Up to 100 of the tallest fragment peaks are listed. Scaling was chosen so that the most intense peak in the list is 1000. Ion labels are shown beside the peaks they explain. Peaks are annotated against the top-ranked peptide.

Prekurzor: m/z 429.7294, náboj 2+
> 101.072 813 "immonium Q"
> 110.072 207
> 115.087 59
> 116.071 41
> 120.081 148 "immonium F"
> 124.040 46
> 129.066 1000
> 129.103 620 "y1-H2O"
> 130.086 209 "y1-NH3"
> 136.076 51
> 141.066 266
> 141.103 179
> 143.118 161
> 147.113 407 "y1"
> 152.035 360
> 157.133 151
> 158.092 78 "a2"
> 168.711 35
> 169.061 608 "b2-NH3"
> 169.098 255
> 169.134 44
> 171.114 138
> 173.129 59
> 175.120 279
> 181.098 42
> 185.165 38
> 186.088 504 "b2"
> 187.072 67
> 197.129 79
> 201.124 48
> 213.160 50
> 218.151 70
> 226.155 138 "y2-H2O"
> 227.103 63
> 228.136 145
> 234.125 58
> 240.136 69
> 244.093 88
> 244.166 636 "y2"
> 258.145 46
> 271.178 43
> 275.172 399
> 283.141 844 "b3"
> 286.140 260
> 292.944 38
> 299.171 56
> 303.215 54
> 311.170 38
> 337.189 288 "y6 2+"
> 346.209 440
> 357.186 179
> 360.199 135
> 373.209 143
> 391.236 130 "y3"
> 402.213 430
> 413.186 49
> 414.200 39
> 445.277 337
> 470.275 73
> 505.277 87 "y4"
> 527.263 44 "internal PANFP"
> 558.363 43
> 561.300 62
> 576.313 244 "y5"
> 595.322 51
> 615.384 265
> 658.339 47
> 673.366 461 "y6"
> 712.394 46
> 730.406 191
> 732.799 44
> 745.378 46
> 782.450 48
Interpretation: GQPANFPK
Match probability: 0.99
Elemental formula: C39H59N11O11 | Theoretical neutral mass: 857.4396 Da | Matched intensity: 45% | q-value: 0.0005 | Protein match: PH domain-containing protein (NCU00935, Q7SFB2) | Protein positions: 87-94 | Organism: Neurospora crassa | Observed mass: 857.444 Da | Order taken from the database: G1-Q2

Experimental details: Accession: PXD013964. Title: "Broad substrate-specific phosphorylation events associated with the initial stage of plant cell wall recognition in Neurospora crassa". The sample analysed here came from Neurospora crassa. The peptides come from proteins digested with trypsin. Instrument = Q Exactive.